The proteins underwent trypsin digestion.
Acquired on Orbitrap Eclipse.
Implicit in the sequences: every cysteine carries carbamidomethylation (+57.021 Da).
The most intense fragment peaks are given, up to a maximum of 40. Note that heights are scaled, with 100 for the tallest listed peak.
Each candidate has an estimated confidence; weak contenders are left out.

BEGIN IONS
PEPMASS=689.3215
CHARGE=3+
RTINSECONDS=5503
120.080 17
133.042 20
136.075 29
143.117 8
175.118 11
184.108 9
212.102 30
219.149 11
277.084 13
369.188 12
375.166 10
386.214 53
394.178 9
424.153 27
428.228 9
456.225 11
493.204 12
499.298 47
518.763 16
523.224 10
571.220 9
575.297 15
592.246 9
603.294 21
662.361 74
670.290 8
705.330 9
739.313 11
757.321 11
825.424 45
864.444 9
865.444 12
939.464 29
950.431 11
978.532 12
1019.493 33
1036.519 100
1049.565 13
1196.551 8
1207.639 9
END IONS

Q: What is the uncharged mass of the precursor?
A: The m/z less the proton mass (1.00728), all multiplied by 3, is 2064.943 Da.

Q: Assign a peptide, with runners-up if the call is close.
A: VFM[Oxidation]EFSLCPNYYLPNR [0.99]

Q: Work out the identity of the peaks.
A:
175.118 y1
386.214 y3
499.298 y4
662.361 y5
825.424 y6
939.464 y7
1036.519 y8
518.763 y8++
1196.551 y9
394.178 b3
523.224 b4
670.290 b5
757.321 b6
369.188 y3-NH3
1019.493 y8-NH3
739.313 b6-H2O
219.149 a2
184.108 internal-PN-CO
212.102 internal-PN
277.084 internal-M[Oxidation]E
375.166 internal-PNY
424.153 internal-FM[Oxidation]E
571.220 internal-FM[Oxidation]EF
120.080 F immonium
133.042 C(cam) immonium
136.075 Y immonium

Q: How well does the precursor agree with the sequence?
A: The expected m/z is 689.3219, making the error -0.5 ppm.

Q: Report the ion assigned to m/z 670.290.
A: That peak, m/z 670.290, is b5: the first 5 residues (VFMEF), charge 1+.

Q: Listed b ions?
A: b3, b4, b5 and b6.

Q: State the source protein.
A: Cytochrome P450 monooxygenase 28 (KIW84_010534, A0A9D4YPN0, Pisum sativum), residues 62 to 77.